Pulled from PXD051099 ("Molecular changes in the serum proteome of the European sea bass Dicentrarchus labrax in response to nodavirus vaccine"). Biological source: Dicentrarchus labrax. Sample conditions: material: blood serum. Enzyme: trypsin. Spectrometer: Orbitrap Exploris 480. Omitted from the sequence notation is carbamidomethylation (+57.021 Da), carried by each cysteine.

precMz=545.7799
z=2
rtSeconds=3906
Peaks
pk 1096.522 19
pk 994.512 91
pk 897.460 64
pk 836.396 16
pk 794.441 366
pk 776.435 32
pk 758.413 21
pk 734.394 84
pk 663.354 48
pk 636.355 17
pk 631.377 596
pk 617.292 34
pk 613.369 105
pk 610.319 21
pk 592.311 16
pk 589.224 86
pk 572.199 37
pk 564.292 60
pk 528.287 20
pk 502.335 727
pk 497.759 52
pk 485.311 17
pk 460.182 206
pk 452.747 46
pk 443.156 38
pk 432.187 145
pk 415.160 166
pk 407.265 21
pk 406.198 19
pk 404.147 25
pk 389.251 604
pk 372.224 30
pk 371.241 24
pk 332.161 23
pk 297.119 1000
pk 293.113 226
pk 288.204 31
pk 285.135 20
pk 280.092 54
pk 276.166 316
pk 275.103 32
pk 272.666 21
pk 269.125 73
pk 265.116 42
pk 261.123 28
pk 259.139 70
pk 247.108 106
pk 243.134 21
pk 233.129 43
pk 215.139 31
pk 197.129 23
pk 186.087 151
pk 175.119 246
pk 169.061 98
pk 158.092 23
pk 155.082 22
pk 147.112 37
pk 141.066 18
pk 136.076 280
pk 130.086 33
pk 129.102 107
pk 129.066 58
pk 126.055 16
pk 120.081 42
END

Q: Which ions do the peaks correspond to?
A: Y immonium at 136.076, a2 at 141.066, y1-NH3 at 158.092, b2 at 169.061, y1 at 175.119, internal GQ at 186.087, internal LT-H2O at 197.129, internal LT at 215.139, internal EI at 243.134, y2-NH3 at 259.139, internal YE-CO at 265.116, a3 at 269.125, internal YE-H2O at 275.103, y2 at 276.166, b3-NH3 at 280.092, internal YE at 293.113, b3 at 297.119, y3-H2O at 371.241, y3-NH3 at 372.224, y3 at 389.251, internal YEI at 406.198, a4 at 432.187, b4-NH3 at 443.156, y7-H2O²⁺ at 452.747, b4 at 460.182, y4-NH3 at 485.311, y4 at 502.335, b5-NH3 at 572.199, b5 at 589.224, y5-H2O at 613.369, y5 at 631.377, y6-H2O at 776.435, y6 at 794.441

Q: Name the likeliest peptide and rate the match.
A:
1. (pyro)-QGQYEILTR (prob. 0.99)